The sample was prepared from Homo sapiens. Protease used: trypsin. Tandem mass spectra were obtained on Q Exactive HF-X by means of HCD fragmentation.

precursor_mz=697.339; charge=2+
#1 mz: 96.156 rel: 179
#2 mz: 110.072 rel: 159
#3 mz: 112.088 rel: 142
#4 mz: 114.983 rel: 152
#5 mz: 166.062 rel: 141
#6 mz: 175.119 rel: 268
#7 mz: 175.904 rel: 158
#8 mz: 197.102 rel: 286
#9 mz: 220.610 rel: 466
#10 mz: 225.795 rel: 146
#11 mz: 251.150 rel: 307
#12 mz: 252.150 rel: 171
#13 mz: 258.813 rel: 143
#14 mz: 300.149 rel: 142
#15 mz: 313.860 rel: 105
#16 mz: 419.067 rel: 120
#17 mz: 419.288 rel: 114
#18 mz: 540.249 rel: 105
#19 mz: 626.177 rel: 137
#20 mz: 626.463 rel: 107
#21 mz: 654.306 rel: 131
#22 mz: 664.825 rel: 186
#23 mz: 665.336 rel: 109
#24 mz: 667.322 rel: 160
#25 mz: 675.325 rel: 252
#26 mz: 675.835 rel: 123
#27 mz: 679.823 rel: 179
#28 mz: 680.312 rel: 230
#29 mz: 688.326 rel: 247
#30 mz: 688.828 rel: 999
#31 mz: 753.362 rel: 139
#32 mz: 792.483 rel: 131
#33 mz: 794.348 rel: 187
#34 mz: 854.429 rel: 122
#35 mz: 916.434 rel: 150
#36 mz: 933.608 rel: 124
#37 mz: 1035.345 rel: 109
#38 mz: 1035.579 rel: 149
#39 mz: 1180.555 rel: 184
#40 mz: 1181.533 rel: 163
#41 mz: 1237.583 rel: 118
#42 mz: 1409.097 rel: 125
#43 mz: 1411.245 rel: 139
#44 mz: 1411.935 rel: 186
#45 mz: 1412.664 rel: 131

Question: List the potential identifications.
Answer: GRTYYVNHNNR
Assignment confidence: 99%

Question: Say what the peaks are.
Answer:
688.83: precursor-NH3^2+
197.10: b2-NH3
175.12: y1
688.33: precursor-H2O^2+
1180.56: y9
110.07: imm H
916.43: y7
112.09: imm R-NH3
753.36: y6
654.31: y5
854.43: b7
540.25: y8^2+

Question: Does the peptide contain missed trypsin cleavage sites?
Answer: Missed cleavage count: 1; located after R2.

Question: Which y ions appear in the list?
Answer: y1, y5, y6, y7, y8 and y9.